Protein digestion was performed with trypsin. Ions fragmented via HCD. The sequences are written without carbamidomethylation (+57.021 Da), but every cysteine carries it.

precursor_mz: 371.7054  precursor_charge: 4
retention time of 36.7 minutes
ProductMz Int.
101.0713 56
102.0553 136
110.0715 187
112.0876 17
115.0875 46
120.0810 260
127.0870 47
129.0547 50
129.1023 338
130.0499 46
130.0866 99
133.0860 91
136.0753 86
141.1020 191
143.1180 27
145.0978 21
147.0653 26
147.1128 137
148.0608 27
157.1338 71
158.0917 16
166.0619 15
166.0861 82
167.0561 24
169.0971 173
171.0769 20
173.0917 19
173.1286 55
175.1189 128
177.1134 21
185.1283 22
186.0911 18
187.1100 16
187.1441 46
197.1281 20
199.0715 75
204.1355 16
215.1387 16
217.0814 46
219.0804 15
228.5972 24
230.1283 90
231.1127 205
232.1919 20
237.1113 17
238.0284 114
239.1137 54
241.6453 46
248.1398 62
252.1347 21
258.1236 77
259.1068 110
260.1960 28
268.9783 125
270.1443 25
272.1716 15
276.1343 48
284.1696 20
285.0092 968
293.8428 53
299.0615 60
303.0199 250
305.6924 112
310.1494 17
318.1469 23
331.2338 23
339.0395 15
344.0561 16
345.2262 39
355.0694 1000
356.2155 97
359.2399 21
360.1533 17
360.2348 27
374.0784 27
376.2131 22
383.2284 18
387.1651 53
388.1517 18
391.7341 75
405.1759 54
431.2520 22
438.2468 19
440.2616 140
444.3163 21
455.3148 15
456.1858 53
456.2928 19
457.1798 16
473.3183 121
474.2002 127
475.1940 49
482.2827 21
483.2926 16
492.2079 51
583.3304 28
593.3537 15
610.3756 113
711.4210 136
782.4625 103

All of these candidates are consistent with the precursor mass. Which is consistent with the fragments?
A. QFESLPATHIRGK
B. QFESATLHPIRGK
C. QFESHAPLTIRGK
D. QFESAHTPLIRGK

A, sequence QFESLPATHIRGK.

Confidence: confident
Marked peaks: 101.07 a1, 102.06 immonium E, 110.07 immonium H, 112.09 immonium R-NH3, 120.08 immonium F, 129.10 y1-H2O, 130.09 y1-NH3, 147.11 y1, 187.11 y2-NH3, 204.14 y2, 248.14 a2, 252.13 int PAT-H2O, 258.12 b2-H2O, 259.11 b2-NH3, 270.14 int PAT, 276.13 b2, 293.84 y8 3+, 305.69 y5 2+, 310.15 int ATH, 356.22 y6 2+, 360.23 y3, 383.23 int LPAT, 387.17 b3-H2O, 388.15 b3-NH3, 391.73 y7 2+, 405.18 b3, 431.25 y8-H2O 2+, 440.26 y8 2+, 456.29 y4-NH3, 473.32 y4, 474.20 b4-H2O, 492.21 b4, 593.35 y5-NH3, 610.38 y5, 711.42 y6, 782.46 y7